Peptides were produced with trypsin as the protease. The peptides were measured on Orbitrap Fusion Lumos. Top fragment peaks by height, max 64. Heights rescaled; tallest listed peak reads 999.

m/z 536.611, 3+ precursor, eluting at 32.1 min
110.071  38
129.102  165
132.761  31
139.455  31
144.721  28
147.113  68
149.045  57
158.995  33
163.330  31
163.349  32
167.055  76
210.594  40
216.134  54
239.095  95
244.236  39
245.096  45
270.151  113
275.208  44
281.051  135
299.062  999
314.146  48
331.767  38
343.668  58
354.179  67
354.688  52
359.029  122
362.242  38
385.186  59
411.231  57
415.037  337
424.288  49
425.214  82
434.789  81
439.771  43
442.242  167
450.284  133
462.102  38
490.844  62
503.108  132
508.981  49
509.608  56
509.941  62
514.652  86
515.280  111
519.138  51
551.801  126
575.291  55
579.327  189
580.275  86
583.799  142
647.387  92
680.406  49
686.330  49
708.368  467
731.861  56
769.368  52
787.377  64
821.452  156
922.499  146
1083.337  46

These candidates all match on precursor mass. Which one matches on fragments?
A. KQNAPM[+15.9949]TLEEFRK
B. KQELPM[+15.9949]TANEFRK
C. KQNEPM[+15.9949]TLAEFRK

The answer is A, KQNAPM[+15.9949]TLEEFRK.

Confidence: 99%
Annotation: 147.113 = y1, 450.284 = y3, 579.327 = y4, 708.368 = y5, 354.688 = y5 2+, 821.452 = y6, 411.231 = y6 2+, 922.499 = y7, 583.799 = y9 2+, 442.242 = b4, 270.151 = b5 2+, 686.330 = b6, 343.668 = b6 2+, 787.377 = b7, 129.102 = y1-H2O, 551.801 = y9-CH4SO 2+, 731.861 = y12-NH3 2+, 354.179 = b3-NH3, 425.214 = b4-NH3, 769.368 = b7-H2O, 385.186 = b7-H2O 2+, 515.280 = p-CH4SO 3+, 314.146 = int QNA